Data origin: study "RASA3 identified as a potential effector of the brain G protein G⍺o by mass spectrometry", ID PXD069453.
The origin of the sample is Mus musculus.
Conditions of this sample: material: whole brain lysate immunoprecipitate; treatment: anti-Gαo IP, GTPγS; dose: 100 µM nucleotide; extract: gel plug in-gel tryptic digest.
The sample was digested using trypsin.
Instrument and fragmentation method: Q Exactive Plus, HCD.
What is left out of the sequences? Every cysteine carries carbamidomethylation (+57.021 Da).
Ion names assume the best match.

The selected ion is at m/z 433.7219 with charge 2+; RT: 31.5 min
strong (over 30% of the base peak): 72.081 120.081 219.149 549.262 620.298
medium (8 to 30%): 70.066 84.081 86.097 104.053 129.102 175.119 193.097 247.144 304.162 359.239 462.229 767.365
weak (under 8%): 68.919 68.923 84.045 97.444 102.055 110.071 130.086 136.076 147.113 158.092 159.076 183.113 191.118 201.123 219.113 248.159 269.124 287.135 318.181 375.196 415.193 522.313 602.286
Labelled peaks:
175.119 → y1 +R
304.162 → y2 +E
375.196 → y3 +A
462.229 → y4 +S
549.262 → y5 +S
620.298 → y6 +A
767.365 → y7 +F
247.144 → b2 +VF
318.181 → b3 +A
158.092 → y1-NH3
287.135 → y2-NH3
602.286 → y6-H2O
219.149 → a2
159.076 → internal-AS
191.118 → internal-FA-CO
219.113 → internal-FA
72.081 → immonium V
84.045 → immonium E-H2O
102.055 → immonium E
120.081 → immonium F
Assignment: VFASSAER
Posterior probability: 0.99
Close rivals: -
Elemental formula: C37H59N11O13 | Calculated mass: 865.4294 Da | Matched intensity: 77% | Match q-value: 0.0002 | Protein: Synaptosomal-associated protein 47 (Snap47, Q8R570)